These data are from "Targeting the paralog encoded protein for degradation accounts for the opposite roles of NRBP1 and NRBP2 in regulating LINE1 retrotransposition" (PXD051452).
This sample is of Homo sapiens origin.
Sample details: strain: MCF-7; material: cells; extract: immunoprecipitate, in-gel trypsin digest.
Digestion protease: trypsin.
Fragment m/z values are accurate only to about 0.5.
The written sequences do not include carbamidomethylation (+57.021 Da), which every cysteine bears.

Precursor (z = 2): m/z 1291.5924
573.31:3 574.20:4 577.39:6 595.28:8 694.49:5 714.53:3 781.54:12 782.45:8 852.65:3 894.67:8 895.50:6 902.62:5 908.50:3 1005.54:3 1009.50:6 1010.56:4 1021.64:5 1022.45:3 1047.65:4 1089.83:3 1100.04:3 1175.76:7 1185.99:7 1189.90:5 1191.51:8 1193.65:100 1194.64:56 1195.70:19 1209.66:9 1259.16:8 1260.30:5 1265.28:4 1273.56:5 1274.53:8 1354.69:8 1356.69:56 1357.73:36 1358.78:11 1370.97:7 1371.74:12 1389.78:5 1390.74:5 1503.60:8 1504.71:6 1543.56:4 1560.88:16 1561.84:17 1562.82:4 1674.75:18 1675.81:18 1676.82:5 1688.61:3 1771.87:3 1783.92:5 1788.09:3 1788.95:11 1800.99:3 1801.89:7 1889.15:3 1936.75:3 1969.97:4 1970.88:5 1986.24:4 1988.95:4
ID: SVSLTCM(ox)INGFYPSDISVEW(kyn)EK
Conf.: 0.85
Runners-up: anything else (0.15)
Calculated monoisotopic mass: 2581.1716 Da | Share of listed intensity explained: 69% | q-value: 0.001 | Residues whose order the peaks leave open: S1-M7, P13-S14, E19-K22
Interpreted peaks: y10 at 1193.65, y11 at 1356.69, y10 13C at 1194.64, y11 13C at 1357.73, y14 at 1674.75, y14 13C at 1675.81, y13 13C at 1561.84, y13 at 1560.88, b12-H2O at 1371.74, y6 at 781.54, b11-NH3 at 1209.66, y12 at 1503.60, y4 at 595.28, b16 at 1801.89, y10-H2O at 1175.76, y12 13C at 1504.71, y8 at 1009.50, y4-H2O at 577.39, b12 at 1389.78, b12 13C at 1390.74, y5 at 694.49, b16-H2O at 1783.92, b18-NH3 at 1970.88, y8 13C at 1010.56, b18-H2O at 1969.97, b8 at 908.50, y15 at 1788.09, b9-NH3 at 1005.54, b15 at 1688.61